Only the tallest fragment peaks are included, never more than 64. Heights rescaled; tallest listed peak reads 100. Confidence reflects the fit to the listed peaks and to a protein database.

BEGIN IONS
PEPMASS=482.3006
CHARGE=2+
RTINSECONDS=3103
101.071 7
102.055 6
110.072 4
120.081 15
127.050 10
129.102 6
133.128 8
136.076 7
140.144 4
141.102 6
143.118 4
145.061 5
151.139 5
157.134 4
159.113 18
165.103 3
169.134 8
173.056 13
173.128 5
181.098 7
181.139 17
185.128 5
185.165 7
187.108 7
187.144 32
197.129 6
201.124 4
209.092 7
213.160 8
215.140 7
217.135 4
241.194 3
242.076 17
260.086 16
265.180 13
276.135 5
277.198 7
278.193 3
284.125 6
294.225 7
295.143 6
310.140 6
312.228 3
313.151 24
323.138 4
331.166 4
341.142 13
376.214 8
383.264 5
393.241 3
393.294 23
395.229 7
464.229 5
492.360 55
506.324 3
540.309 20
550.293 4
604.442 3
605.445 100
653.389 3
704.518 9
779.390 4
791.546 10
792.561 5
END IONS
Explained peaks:
y1 +R[Label:13C(6)]: 181.139
y2 +L: 294.225
y3 +V: 393.294
y4 +V: 492.360
y5 +I: 605.445
y6 +V: 704.518
y7 +S: 791.546
b2 +GD: 173.056
b3 +S: 260.086
y2-NH3: 277.198
b3-H2O: 242.076
b4-H2O: 341.142
a2: 145.061
internal SV-CO: 159.113
internal VI-CO: 185.165
internal SV: 187.108
internal VI: 213.160
internal VIV: 312.228
Suggested sequence: GDSVIVVLR[Label:13C(6)]
Assignment confidence: 99%
Formula: C36[13C]6H76N12O13
Mass error: +1.1 ppm
Intensity explained: 51%
Bonds covered: 7 of 8
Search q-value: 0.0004
Source protein: Small nuclear ribonucleoprotein Sm D2 (SNRPD2, P62316)
Organism: Homo sapiens
Precursor neutral mass: 962.587 Da

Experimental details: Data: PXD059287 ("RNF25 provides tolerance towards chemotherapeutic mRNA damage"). The sample analysed here came from Homo sapiens. Sample conditions: strain: HAP1; material: cells; dose: 5 µM; time: 4 hours; extract: diGly (ubiquitin remnant) peptide enrichment. Proteolysis: trypsin. For these measurements the instrument was Q Exactive Plus and fragmentation was done by HCD.